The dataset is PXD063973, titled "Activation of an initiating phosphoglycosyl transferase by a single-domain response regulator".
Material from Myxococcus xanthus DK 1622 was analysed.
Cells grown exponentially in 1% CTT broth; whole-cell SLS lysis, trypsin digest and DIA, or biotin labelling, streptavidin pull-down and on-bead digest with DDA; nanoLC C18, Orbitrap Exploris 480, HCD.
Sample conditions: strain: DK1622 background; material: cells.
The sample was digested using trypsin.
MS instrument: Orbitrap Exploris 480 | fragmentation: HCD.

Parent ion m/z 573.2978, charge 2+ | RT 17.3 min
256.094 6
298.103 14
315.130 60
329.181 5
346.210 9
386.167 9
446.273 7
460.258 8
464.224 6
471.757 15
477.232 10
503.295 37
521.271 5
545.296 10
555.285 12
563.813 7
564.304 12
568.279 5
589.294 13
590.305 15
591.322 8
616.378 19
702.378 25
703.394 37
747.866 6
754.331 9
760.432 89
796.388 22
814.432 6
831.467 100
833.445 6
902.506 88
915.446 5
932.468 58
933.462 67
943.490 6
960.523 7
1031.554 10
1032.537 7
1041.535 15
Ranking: {"NEAAGSLGGLTR": 0.99}
Monoisotopic mass: 1144.5836 Da
Backbone bonds with an ion: 7 of 11
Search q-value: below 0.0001
Taxon: Myxococcus xanthus
Residues whose order the peaks leave open: G5-S6, G9-R12
Identified fragments: 446.273 [y4], 503.295 [y5], 616.378 [y6], 760.432 [y8], 831.467 [y9], 902.506 [y10], 1031.554 [y11], 315.130 [b3], 386.167 [b4], 298.103 [b3-NH3], 329.181 [internal AGSL]
Looks chimeric with: LVTELENQAK (2+, m/z 572.81): 346.210 [y3], 589.294 [y5], 702.378 [y6], 932.468 [y8]